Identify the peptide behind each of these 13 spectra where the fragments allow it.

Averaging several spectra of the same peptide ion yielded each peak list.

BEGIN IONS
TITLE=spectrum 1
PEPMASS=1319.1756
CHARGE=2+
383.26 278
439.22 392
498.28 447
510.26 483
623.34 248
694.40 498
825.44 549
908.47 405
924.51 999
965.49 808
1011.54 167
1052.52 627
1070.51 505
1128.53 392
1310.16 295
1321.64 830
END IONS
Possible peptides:
1. ALVVDPVMVSTSGDTLSGPSTLATYR, probability 0.90
Peak identities:
383.26,b4
439.22,y3
498.28,b5
510.26,y4
623.34,y5
694.40,b7
825.44,b8
908.47,y8
924.51,b9
965.49,y9
1011.54,b10
1052.52,y10
1070.51,y21^2+
1310.16,precursor-H2O^2+

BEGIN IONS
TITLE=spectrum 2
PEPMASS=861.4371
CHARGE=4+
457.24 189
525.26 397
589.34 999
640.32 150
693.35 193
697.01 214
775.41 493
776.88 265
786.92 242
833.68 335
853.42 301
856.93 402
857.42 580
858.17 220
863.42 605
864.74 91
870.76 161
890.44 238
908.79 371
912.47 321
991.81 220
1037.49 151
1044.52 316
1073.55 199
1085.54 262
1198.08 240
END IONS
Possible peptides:
1. DLIQNHLTFC(+57.02)IYNHTALLPEHHWPIGFR, probability 0.90
Peak identities:
525.26,y8^2+
589.34,y5
775.41,y6
786.92,y13^2+
856.93,precursor-H2O^4+
912.47,y7
991.81,y24^3+
1044.52,y17^2+

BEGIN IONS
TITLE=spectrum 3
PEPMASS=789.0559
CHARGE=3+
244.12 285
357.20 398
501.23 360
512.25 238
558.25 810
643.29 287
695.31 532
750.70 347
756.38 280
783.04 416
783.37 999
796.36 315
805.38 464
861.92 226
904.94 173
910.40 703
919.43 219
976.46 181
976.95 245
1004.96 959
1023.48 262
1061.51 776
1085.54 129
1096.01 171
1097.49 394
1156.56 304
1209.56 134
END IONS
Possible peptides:
1. DKLGNDITVEAWLNTHGPNDR, probability 0.99
Peak identities:
244.12,b2
357.20,b3
501.23,y4
512.25,y9^2+
558.25,y5
643.29,b6
695.31,y6
750.70,y20^3+
756.38,b7
783.04,precursor-H2O^3+
783.37,precursor-NH3^3+
796.36,y7
805.38,y14^2+
861.92,y15^2+
910.40,y8
919.43,y16^2+
976.46,y17^2+
976.95,y17^2+ isotope
1004.96,y18^2+
1023.48,y9
1061.51,y19^2+
1085.54,b10
1096.01,b20^2+
1156.56,b11
1209.56,y10

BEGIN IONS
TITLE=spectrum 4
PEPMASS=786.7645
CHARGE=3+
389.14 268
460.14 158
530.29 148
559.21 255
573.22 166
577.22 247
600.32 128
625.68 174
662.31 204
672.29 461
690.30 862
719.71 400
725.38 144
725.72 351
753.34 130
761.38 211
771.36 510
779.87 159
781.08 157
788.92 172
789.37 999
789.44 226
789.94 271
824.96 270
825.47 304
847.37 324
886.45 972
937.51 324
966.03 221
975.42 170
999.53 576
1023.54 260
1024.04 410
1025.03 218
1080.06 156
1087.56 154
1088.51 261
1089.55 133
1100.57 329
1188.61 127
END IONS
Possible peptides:
1. AIQDGPQAGQTVAHVHIHLIPR, probability 0.90
Peak identities:
725.38,y20^3+
725.72,y20^3+ isotope
781.08,precursor-NH3^3+
789.44,y14^2+
789.94,y14^2+ isotope
824.96,y15^2+
825.47,y15^2+ isotope
937.51,y17^2+
966.03,y18^2+
1023.54,y19^2+
1024.04,y19^2+ isotope
1087.56,y20^2+

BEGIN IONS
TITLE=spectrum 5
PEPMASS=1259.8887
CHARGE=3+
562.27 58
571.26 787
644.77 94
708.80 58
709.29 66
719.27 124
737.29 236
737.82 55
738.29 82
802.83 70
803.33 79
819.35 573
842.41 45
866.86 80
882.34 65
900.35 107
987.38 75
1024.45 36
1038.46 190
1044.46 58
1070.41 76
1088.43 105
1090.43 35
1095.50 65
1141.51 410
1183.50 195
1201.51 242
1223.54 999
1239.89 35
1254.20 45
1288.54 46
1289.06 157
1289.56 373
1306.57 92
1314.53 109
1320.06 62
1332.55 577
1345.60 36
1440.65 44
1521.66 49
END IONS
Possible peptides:
1. AMSC(+57.02)STVYSTLMPC(+57.02)LPFVQMGGAM(+15.99)PPQPC(+57.02)C(+57.02)GGIR, probability 0.85
2. AMSC(+57.02)STVYSTLMPC(+57.02)LPFVQM(+15.99)GGAMPPQPC(+57.02)C(+57.02)GGIR, probability 0.05
Peak identities for the leading candidate:
562.27,y5
571.26,y10^2+
644.77,y11^2+
708.80,y13^2+
709.29,y13^2+ isotope
719.27,b7-H2O
802.83,y15^2+
803.33,y15^2+ isotope
819.35,y7
866.86,y16^2+
882.34,b8-H2O
900.35,b8
987.38,b9
1038.46,y19^2+
1044.46,y9
1070.41,b10-H2O
1088.43,b10
1141.51,y10
1183.50,b11-H2O
1201.51,b11
1223.54,y22^2+
1254.20,precursor-NH3^3+
1288.54,y11
1289.06,y23^2+
1289.56,y23^2+ isotope
1314.53,b12-H2O
1332.55,b12
1345.60,y24^2+

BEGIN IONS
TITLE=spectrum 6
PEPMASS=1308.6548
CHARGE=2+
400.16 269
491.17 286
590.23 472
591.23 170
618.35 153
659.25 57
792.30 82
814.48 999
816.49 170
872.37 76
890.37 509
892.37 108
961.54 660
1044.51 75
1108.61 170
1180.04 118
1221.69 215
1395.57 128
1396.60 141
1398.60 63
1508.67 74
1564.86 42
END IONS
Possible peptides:
1. AC(+57.02)C(+57.02)VVSGGVYENVLFFPVVQMLK, probability 0.90
Peak identities:
491.17,b4
590.23,b5
591.23,b5 isotope
618.35,y5
659.25,b6-H2O
814.48,y7
872.37,b9-H2O
890.37,b9
961.54,y8
1108.61,y9
1221.69,y10
1395.57,b13
1508.67,b14

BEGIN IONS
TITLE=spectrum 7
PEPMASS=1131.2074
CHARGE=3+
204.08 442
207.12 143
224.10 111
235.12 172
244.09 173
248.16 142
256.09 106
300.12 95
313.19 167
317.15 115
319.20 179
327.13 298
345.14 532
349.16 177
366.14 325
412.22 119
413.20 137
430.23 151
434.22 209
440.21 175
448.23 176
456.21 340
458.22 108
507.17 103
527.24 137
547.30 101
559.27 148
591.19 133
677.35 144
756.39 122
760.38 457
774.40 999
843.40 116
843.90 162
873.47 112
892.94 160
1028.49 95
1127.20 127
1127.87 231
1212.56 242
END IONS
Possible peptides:
1. AGDTITFKNNAGFPHNVVFDEDEVPSGVDATK, probability 0.90
Peak identities:
207.12,int PH-CO
235.12,int PH
244.09,b3
248.16,y2
313.19,int NVV
317.15,a4
319.20,y3
327.13,b4-H2O
345.14,b4
349.16,int PHN
413.20,int EVPS
430.23,a5
434.22,y4
440.21,b5-H2O
448.23,int PHNV
456.21,int PSGVD
458.22,b5
507.17,int FDED
527.24,int PSGVDA
547.30,int PHNVV
559.27,b6
677.35,y7
756.39,y8-H2O
774.40,y8
843.40,b16^2+
843.90,b16^2+ isotope
873.47,y9
892.94,b17^2+

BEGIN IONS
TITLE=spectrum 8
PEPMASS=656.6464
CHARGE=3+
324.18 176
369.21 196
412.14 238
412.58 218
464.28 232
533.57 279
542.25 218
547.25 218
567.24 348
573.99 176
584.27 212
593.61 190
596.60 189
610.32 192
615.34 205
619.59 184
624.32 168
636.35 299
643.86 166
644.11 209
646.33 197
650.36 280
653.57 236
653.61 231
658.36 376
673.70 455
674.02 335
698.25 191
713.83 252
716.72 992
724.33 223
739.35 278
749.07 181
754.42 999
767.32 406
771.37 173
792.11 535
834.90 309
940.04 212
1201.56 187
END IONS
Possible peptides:
1. DGQQIIFHYVGYN(+0.98)EAGR, probability 0.60
Peak identities:
412.14,b4-NH3
542.25,b5
547.25,y5
713.83,y12^2+
767.32,y7
1201.56,b10

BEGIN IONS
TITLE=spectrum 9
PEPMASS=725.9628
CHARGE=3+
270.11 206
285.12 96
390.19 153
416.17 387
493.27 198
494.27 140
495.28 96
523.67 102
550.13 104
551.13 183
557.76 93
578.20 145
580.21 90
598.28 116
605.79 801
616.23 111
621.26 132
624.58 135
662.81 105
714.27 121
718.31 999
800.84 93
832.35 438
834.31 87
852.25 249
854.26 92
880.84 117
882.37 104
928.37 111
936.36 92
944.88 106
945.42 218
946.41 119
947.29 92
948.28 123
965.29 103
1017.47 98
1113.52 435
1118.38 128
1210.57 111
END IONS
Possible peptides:
1. (+42.01)-ASSQC(+57.02)C(+57.02)DN(+0.98)PPALNPAC(+57.02)GEGK, probability 0.95
Peak identities:
270.11,b3-H2O
390.19,y4
416.17,b4
493.27,int PPALN
605.79,y12^2+
621.26,y6
718.31,y7
800.84,y15^2+
832.35,y8
880.84,y16^2+
936.36,y17-NH3^2+
944.88,y17^2+
945.42,y9
946.41,y9 isotope
1113.52,y11
1210.57,y12

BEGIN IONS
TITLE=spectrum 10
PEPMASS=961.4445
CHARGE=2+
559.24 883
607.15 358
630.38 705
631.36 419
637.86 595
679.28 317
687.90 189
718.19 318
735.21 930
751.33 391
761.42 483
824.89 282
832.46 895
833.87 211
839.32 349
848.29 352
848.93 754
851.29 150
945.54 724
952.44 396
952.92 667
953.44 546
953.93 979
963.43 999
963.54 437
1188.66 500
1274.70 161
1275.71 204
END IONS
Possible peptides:
1. C(+57.02)DC(+57.02)GNQLELAMQLIEK, probability 0.90
Peak identities:
607.15,b5
630.38,y5
718.19,b6-NH3
735.21,b6
761.42,y6
832.46,y7
848.29,b7
945.54,y8
952.44,precursor-H2O^2+
952.92,precursor-NH3^2+

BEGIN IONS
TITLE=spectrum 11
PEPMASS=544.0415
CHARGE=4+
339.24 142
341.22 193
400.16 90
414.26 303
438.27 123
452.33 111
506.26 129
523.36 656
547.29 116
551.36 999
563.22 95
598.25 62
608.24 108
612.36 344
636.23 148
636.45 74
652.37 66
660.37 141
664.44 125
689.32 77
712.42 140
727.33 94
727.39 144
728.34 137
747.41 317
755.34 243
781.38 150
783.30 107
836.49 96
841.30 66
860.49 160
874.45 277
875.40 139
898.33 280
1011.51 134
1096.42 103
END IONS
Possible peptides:
1. AIRPILGDYYHFDPTPVAK, probability 0.99
Peak identities:
341.22,b3
400.16,int HFD
414.26,y4
438.27,b4
506.26,y9^2+
523.36,a5
551.36,b5
563.22,int YHFD
612.36,y6
636.45,a6
664.44,b6
727.39,y7
755.34,y13^2+
781.38,b13^2+
836.49,b8
874.45,y8
1011.51,y9

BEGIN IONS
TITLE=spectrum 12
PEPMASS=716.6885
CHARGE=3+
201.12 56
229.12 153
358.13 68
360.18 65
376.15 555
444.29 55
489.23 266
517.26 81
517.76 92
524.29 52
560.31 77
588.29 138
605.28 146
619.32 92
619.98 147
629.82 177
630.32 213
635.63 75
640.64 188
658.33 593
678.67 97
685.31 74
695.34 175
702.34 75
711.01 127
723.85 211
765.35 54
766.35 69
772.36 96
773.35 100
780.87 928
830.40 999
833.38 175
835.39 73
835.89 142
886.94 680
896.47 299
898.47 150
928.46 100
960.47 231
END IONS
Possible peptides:
1. DLM(+15.99)IVNMGPQHPSMHGVLR, probability 0.99
Peak identities:
201.12,a2
229.12,b2
358.13,b3-H2O
376.15,b3
444.29,y4
489.23,b4
517.26,y9^2+
517.76,y9^2+ isotope
560.31,a5
588.29,b5
629.82,y11^2+
630.32,y11^2+ isotope
640.64,y17^3+
658.33,y12^2+
685.31,b6-NH3
695.34,y6-NH3
702.34,b6
711.01,precursor-NH3^3+
723.85,y13^2+
772.36,y14-NH3^2+
780.87,y14^2+
830.40,y15^2+
833.38,b7
886.94,y16^2+
896.47,y8
928.46,y17-CH4SO^2+
960.47,y17^2+

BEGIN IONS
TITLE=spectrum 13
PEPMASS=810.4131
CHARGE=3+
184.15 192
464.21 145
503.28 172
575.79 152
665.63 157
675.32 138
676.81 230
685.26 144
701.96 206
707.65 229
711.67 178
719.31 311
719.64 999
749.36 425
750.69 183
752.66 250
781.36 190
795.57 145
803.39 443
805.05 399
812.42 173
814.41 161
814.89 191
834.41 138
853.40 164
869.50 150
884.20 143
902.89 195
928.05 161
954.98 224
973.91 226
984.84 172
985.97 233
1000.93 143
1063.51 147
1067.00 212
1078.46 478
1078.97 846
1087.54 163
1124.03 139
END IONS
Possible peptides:
1. ALLSLKDGAPDNFHFVEDWVR, probability 0.60
Peak identities:
803.39,y6
869.50,b9
1087.54,y8

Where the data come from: Species sampled: Zea mays. Fragmentation was done with CID.